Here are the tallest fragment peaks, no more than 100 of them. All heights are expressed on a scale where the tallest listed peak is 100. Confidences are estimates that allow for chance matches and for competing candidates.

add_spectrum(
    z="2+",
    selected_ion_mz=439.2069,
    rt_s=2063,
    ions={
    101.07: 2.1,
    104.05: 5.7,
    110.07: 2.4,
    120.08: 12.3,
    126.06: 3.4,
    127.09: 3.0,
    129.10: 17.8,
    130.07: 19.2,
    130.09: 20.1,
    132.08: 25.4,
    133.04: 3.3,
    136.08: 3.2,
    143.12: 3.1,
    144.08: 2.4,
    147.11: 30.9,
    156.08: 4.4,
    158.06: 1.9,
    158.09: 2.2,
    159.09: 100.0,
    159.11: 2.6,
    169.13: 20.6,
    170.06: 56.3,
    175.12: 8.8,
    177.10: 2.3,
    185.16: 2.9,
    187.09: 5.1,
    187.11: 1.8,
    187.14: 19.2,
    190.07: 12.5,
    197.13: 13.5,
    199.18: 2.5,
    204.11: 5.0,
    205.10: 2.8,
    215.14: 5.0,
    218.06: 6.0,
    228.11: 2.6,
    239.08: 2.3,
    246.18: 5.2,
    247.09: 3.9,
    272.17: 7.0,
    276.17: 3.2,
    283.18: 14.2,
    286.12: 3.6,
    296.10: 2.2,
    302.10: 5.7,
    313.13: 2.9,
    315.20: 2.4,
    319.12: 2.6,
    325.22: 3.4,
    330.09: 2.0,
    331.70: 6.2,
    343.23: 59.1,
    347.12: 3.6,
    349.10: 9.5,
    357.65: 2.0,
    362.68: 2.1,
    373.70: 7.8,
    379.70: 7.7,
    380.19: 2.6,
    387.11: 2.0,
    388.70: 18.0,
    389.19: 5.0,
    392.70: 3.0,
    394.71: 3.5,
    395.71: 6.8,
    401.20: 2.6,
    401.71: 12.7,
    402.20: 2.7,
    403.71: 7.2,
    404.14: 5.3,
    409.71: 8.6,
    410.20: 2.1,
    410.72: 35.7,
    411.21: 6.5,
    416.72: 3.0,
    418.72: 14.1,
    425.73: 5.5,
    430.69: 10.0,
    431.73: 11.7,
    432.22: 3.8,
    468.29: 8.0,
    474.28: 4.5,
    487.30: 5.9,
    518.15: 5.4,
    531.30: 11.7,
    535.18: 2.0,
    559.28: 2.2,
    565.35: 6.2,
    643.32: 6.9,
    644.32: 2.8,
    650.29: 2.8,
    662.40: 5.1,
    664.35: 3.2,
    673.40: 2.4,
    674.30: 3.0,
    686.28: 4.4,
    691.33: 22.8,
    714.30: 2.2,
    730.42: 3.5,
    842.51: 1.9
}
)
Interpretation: WC(+57.02)GMPVK [very strong]
Modifications: carbamidomethylation on C2
Share of listed intensity explained: 37%
Bond coverage: 6 of 6
Species: Chlamydomonas reinhardtii
Neutral mass: 876.399 Da
Fragment matches:
104.05 → immonium M
129.10 → y1-H2O
130.09 → y1-NH3
133.04 → immonium C(cam)
147.11 → y1
159.09 → immonium W
246.18 → y2
286.12 → int(GMP)
319.12 → a2
325.22 → y3-H2O
343.23 → y3
347.12 → b2
349.10 → int(C(+57.02)GM)
404.14 → b3
430.69 → parent-NH3++
474.28 → y4
531.30 → y5
535.18 → b4
674.30 → y6-NH3
691.33 → y6

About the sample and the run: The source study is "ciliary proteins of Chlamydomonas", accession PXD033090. Sample species: Chlamydomonas reinhardtii. Sample conditions: strain: 21gr (CC-1690, mt+); genotype: wild type; material: cilia. Digestion enzyme: trypsin. How were the spectra acquired? On Q Exactive HF, using HCD.